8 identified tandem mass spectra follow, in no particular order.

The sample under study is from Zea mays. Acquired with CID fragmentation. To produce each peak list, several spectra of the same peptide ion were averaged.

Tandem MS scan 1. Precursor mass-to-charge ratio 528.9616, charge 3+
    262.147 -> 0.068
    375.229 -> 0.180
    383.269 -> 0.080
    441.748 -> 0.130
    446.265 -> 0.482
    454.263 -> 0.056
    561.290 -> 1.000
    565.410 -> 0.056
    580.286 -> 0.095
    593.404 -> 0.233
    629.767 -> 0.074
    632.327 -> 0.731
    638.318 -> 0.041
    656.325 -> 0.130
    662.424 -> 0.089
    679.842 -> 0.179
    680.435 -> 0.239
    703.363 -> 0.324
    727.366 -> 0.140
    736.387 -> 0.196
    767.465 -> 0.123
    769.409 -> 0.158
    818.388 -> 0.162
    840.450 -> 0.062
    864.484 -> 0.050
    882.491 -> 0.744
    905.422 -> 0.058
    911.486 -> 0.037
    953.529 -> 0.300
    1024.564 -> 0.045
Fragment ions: 262.147: y2, 375.229: y3, 446.265: y4, 561.290: y5, 632.327: y6, 703.363: y7, 818.388: y8, 905.422: y9, 679.842: y13^2, 736.387: y14^2, 383.269: b3, 593.404: b5, 680.435: b6, 767.465: b7, 882.491: b8, 441.748: b8^2, 953.529: b9, 1024.564: b10, 662.424: b6-18, 864.484: b8-18, 565.410: a5, 454.263: internal RPLS
Top hit: ILRPLSSDAADALSR
P(correct): 0.99
Could also be: none
Chemical formula: C67H117N21O23
Monoisotopic mass: 1583.8631 Da

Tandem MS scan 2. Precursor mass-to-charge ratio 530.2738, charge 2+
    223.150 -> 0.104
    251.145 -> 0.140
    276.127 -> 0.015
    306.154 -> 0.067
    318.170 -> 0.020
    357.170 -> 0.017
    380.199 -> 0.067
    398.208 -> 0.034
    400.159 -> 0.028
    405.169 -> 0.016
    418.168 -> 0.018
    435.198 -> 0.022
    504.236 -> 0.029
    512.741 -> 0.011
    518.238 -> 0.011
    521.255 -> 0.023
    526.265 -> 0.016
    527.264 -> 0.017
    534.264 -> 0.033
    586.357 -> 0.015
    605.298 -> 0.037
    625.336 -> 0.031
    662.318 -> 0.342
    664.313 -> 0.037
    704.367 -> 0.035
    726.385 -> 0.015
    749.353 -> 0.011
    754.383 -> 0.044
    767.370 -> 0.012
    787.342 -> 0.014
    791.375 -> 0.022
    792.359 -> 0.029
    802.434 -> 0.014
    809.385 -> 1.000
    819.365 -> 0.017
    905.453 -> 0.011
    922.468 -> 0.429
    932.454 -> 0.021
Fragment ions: 306.154: y2, 435.198: y3, 534.264: y4, 605.298: y5, 662.318: y6, 809.385: y7, 922.468: y8, 251.145: b2, 398.208: b3, 526.265: b5, 625.336: b6, 754.383: b7, 418.168: y3-17, 791.375: y7-18, 792.359: y7-17, 905.453: y8-17, 380.199: b3-18, 223.150: a2, 726.385: a7, 521.255: precursor-18^2, 276.127: internal FGA, 318.170: internal LFG, 357.170: internal GAVE
Top hit: HLFGAVEMR
P(correct): 0.99
Could also be: none
Chemical formula: C47H74N14O12S
Monoisotopic mass: 1058.5331 Da

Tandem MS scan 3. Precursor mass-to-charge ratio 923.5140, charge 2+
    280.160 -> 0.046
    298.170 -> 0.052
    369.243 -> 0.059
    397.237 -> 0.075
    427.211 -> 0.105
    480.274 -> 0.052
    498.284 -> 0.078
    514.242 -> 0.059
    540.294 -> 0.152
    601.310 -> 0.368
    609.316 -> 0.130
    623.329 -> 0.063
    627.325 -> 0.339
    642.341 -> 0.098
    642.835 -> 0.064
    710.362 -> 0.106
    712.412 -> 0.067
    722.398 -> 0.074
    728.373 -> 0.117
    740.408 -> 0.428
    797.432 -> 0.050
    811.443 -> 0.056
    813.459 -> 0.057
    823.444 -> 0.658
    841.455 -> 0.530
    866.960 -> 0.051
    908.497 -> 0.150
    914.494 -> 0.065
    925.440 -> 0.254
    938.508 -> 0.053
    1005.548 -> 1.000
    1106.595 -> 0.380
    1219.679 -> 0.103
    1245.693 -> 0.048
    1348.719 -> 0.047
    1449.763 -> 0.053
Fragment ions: 601.310: y5, 811.443: y7, 908.497: y8, 1005.548: y9, 1106.595: y10, 1219.679: y11, 1348.719: y12, 1449.763: y13, 823.444: y15^2, 866.960: y16^2, 298.170: b3, 397.237: b4, 498.284: b5, 627.325: b6, 740.408: b7, 841.455: b8, 938.508: b9, 1245.693: b12, 280.160: b3-18, 480.274: b5-18, 609.316: b6-18, 722.398: b7-18, 369.243: a4, 712.412: a7, 813.459: a8, 914.494: precursor-18^2, 427.211: internal PVTE, 540.294: internal PVTEI
Top hit: ISPVTEITPPPIPEDLK
P(correct): 0.99
Could also be: none
Chemical formula: C85H140N18O27
Monoisotopic mass: 1845.0135 Da

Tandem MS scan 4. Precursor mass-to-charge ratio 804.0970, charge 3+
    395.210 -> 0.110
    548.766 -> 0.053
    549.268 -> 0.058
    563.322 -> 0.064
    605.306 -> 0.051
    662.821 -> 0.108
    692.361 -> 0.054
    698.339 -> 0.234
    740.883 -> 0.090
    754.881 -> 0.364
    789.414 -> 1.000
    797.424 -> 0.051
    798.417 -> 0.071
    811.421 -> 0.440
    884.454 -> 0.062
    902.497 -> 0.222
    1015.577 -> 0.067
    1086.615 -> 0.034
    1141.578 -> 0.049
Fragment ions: 563.322: y5, 692.361: y6, 789.414: y7, 395.210: y7^2, 902.497: y8, 1015.577: y9, 1086.615: y10, 1141.578: y20^2, 884.454: b7, 548.766: b9^2, 605.306: b10^2, 662.821: b11^2, 698.339: b12^2, 754.881: b13^2, 811.421: b14^2, 798.417: precursor-17^3, 549.268: b9^2 M+1
Top hit: KFERPPEPDLDALLPEGFLAR
P(correct): 0.99
Could also be: none
Chemical formula: C111H172N28O32
Monoisotopic mass: 2409.2692 Da

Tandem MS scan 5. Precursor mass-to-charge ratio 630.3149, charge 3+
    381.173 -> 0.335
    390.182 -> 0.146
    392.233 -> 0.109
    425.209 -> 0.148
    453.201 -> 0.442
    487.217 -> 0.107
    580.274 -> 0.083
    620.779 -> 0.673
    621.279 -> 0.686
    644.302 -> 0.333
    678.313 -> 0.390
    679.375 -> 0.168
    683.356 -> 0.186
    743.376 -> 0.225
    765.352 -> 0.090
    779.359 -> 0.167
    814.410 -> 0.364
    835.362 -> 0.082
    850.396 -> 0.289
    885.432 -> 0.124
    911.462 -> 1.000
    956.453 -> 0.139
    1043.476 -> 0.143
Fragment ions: 644.302: y5, 743.376: y6, 814.410: y7, 911.462: y8, 453.201: b4, 678.313: b6, 779.359: b7, 390.182: b7^2, 850.396: b8, 425.209: a4
Top hit: HDISPQTAQPAVSSHWK
P(correct): 0.99
Could also be: none
Chemical formula: C83H125N25O26
Monoisotopic mass: 1887.9228 Da

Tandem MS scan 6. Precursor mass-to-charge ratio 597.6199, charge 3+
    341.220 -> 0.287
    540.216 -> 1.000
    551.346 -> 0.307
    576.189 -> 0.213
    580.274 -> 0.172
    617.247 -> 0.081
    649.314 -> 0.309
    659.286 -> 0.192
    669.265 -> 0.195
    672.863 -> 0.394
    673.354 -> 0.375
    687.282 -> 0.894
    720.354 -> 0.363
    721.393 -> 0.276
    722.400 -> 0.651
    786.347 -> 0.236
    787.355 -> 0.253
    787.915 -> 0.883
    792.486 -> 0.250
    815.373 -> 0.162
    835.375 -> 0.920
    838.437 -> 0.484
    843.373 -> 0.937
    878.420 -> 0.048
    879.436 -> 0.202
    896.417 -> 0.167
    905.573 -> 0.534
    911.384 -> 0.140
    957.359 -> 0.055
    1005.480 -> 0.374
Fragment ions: 649.314: y5, 720.354: y6, 835.375: y7, 1005.480: y9, 540.216: b4, 687.282: b5, 786.347: b6, 843.373: b7, 669.265: b5-18, 659.286: a5, 815.373: a7
Top hit: HLC(+57.02)EFVGLDAEMEIK
P(correct): 0.99
Could also be: none
Chemical formula: C78H123N19O25S2
Monoisotopic mass: 1789.8379 Da

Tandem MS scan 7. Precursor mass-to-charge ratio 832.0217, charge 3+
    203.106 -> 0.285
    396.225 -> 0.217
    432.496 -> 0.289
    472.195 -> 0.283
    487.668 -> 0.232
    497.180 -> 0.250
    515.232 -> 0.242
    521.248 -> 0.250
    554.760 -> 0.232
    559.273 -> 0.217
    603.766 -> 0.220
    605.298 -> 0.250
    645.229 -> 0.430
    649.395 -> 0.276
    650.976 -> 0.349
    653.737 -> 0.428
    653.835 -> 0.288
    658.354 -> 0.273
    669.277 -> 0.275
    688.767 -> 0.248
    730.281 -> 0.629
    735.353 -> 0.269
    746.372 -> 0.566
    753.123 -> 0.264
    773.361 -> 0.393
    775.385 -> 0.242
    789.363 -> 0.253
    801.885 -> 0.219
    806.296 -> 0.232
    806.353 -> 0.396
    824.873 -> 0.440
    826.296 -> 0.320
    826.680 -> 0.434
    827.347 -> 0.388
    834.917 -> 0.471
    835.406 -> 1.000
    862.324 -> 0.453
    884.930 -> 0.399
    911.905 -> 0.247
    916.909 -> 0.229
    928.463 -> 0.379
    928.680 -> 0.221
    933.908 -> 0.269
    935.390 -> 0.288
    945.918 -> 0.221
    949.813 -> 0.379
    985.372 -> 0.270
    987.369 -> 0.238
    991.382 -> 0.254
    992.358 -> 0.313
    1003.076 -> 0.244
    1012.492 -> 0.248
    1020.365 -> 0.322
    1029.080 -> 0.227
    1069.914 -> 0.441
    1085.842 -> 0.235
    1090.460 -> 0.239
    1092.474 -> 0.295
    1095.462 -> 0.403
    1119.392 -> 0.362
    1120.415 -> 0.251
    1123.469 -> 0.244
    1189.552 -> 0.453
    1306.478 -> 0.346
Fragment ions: 472.195: y3, 730.281: y5, 1119.392: y8, 658.354: b6, 773.361: b7, 1090.460: b10, 1189.552: b11, 826.296: precursor-17^3
Top hit: KDLVAMDMEGVWEEMEEC(+57.02)HR
P(correct): 0.90
Could also be: none
Chemical formula: C103H160N28O36S4
Monoisotopic mass: 2493.0433 Da

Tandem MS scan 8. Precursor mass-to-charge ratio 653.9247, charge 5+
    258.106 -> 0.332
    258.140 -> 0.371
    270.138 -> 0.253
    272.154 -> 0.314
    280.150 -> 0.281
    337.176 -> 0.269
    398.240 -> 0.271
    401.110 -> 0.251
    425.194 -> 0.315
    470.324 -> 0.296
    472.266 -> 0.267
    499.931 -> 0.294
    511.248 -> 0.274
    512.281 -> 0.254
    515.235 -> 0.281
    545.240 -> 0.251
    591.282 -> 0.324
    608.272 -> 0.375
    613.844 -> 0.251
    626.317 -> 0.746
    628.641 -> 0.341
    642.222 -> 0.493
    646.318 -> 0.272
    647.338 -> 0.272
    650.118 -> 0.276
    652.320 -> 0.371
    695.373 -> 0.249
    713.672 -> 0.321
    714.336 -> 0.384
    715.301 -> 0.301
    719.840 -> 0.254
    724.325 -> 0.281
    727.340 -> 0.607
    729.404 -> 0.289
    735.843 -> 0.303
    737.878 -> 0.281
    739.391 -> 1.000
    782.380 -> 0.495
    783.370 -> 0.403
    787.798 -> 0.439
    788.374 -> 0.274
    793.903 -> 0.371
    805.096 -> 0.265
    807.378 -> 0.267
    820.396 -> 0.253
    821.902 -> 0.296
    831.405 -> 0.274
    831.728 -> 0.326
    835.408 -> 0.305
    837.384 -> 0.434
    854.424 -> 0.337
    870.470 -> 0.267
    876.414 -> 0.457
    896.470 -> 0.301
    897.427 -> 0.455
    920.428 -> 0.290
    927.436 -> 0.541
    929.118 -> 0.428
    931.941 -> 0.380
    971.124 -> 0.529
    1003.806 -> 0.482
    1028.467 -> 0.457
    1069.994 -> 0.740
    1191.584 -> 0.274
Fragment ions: 512.281: y4, 626.317: y5, 739.391: y6, 1028.467: y8, 511.248: y12^3, 931.941: y15^2, 1069.994: y17^2, 713.672: y17^3, 927.436: y23^3, 258.140: b3, 272.154: internal GTI
Top hit: GTVVEGTIEQLFEGHHINYIEC(+57.02)INVEHK
P(correct): 0.90
Could also be: none
Chemical formula: C144H221N39O46S
Monoisotopic mass: 3264.5874 Da